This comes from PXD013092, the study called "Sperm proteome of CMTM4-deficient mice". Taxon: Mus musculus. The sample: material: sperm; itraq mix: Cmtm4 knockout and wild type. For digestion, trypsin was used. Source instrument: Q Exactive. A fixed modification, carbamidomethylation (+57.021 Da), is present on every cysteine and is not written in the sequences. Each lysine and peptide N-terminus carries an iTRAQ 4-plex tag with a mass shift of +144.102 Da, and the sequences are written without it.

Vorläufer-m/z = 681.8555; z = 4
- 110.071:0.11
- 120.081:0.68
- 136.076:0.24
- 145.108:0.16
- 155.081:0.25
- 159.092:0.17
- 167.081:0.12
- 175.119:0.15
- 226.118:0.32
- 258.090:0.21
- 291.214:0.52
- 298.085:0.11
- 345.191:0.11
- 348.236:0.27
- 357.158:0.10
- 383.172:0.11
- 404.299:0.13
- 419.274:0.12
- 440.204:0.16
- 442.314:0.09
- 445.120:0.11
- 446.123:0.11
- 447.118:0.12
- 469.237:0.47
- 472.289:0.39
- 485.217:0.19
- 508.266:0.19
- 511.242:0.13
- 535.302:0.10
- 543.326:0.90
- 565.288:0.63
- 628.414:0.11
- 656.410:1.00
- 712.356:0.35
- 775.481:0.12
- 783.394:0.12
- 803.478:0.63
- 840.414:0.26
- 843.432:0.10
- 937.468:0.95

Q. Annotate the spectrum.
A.
| m/z | ion |
|---|---|
| 120.08 | F immonium |
| 145.11 | tag ion |
| 155.08 | internal PG |
| 226.12 | internal PGA |
| 258.09 | internal PC |
| 291.21 | y1+ |
| 348.24 | y2+ |
| 357.16 | internal PCV |
| 469.24 | y8++ |
| 472.29 | b3+ |
| 485.22 | internal PCVQ |
| 508.27 | y3+ |
| 543.33 | b4+ |
| 565.29 | y4+ |
| 628.41 | a5+ |
| 656.41 | b5+ |
| 712.36 | y5+ |
| 775.48 | a6+ |
| 783.39 | y6+ |
| 803.48 | b6+ |
| 840.41 | y7+ |
| 937.47 | y8+ |

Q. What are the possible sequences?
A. VLDALFPCVQGGTTAIPGAFGCGK
Reliability: very high, 99%

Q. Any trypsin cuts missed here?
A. None present.